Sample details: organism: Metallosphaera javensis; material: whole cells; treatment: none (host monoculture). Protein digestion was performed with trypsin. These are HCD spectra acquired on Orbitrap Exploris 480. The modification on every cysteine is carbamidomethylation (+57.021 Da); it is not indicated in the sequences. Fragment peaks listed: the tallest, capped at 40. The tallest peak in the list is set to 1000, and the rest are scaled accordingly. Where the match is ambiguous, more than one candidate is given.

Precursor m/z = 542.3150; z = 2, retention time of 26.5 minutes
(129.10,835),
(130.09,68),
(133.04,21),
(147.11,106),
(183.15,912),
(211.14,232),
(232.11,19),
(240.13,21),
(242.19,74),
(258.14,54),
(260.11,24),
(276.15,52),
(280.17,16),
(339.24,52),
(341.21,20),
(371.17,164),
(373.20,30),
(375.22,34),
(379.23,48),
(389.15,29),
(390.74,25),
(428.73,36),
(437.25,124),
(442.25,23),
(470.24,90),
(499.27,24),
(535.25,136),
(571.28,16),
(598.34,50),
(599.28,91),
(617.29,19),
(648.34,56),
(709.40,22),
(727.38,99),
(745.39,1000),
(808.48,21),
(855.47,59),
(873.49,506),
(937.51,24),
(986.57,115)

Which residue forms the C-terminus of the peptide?
Lysine, symbol K.

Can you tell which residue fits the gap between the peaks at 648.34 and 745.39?
Gap: 97.05 | Match: proline (P) | Residue mass: 97.05

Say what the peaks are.
147.11 y1 | 276.15 y2 | 375.22 y3 | 535.25 y4 | 648.34 y5 | 745.39 y6 | 373.20 y6(2+) | 873.49 y7 | 437.25 y7(2+) | 986.57 y8 | 211.14 b2 | 339.24 b3 | 709.40 b6 | 808.48 b7 | 937.51 b8 | 129.10 y1-H2O | 130.09 y1-NH3 | 258.14 y2-H2O | 727.38 y6-H2O | 855.47 y7-H2O | 428.73 y7-NH3(2+) | 183.15 a2 | 232.11 internal CV-CO | 242.19 internal IK | 260.11 internal CV | 371.17 internal PLC | 389.15 internal CVE | 470.24 internal PLCV | 499.27 internal KPLC | 599.28 internal PLCVE | 133.04 imm C(cam)

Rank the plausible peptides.
PIKPLCVEK
Estimated probability: 99%

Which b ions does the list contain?
b2, b3, b6, b7 and b8.